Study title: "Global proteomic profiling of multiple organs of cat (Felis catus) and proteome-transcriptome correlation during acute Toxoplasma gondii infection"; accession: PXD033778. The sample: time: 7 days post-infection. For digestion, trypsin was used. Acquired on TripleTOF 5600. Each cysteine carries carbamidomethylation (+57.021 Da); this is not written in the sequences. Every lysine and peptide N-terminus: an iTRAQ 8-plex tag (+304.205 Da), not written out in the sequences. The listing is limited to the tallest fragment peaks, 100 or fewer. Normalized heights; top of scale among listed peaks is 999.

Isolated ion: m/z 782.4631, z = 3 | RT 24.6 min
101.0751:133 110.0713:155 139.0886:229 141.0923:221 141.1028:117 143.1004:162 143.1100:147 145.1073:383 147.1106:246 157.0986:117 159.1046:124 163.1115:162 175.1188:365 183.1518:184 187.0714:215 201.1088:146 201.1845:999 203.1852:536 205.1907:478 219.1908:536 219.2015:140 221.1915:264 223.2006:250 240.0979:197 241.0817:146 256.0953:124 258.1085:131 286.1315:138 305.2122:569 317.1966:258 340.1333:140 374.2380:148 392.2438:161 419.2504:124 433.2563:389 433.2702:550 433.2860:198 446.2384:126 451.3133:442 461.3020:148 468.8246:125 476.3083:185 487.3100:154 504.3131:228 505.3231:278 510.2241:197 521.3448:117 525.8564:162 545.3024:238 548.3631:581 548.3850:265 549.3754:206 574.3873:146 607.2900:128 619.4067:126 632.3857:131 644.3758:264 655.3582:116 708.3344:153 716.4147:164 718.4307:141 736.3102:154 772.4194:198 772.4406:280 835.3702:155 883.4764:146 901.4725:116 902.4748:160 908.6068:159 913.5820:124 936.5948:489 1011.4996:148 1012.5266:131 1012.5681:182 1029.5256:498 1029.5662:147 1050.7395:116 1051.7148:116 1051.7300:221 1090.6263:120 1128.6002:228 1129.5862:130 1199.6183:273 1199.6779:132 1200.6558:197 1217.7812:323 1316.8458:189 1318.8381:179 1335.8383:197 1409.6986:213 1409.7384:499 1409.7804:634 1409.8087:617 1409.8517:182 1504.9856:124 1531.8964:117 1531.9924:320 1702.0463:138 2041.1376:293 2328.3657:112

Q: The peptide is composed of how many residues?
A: 16 residues in total.

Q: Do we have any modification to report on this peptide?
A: Negative.

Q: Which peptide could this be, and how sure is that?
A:
#1 QAKPLAVQEQVVEAAR, probability 99%

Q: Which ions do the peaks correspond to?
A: y1 at 175.1188 | whole tag at 305.2122 | y3 at 317.1966 | b1 at 433.2702 | y4 at 446.2384 | a2 at 476.3083 | b2 at 504.3131 | y5 at 545.3024 | y6 at 644.3758 | y7 at 772.4406 | y8-H2O at 883.4764 | y8 at 901.4725 | a3 at 908.6068 | b3 at 936.5948 | y9 at 1029.5256 | y10 at 1128.6002 | y11 at 1199.6183 | b6 at 1217.7812 | b7 at 1316.8458 | y13 at 1409.7804

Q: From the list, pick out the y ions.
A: y1, y3, y4, y5, y6, y7, y8, y9, y10, y11 and y13.

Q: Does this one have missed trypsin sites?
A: No, none.